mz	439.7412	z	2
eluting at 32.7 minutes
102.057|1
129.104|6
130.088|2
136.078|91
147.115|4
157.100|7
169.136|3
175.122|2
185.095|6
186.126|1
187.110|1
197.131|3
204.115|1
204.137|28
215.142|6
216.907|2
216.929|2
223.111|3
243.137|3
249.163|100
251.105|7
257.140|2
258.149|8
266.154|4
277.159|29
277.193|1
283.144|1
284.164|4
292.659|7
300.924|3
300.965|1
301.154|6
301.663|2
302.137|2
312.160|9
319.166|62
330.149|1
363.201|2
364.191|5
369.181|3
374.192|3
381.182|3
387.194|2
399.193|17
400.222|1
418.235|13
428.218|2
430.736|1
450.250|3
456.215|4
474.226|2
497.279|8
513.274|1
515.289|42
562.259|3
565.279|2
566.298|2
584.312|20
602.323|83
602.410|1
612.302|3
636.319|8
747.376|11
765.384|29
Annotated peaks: y1+ +K (147.115); y2+ +G (204.137); y3+ +D (319.166); y4+ +V (418.235); y7+ +EAF (765.384); b2+ +IE (243.137); y1-H2O+ (129.104); y1-NH3+ (130.088); y2-H2O+ (186.126); y2-NH3+ (187.110); y3-H2O+ (301.154); y3-NH3+ (302.137); y4-H2O+ (400.222); y7-H2O+ (747.376); y7-H2O++ (374.192); a2+ (215.142); precursor-H2O++ (430.736); immonium E (102.057)
Call: IEAFVDGK
Match probability: 99%
PTMs: none
Elemental formula: C40H63N9O13
Monoisotopic mass: 877.4545 Da
Precursor error: +15.1 ppm
Protein match: Xanthine phosphoribosyltransferase (xpt, A0A7Z8G5F6)
Protein positions: 178-185
Taxon: Carnobacterium divergens
Neutral mass: 877.468 Da
Order taken from the database: A3-F4

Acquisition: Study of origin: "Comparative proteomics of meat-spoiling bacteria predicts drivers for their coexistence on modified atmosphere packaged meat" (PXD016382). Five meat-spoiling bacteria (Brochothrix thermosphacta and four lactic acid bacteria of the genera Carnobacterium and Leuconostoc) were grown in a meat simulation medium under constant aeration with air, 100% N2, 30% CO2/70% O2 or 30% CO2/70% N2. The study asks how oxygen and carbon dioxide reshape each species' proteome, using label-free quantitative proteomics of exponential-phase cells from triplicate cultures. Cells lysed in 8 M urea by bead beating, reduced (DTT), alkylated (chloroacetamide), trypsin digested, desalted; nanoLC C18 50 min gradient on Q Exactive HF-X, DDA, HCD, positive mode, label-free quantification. Sample conditions: material: bacterial cells; medium: meat simulation medium; time: exponential growth phase. The peptides result from digestion with trypsin. How were the spectra acquired? On Q Exactive HF-X, using HCD.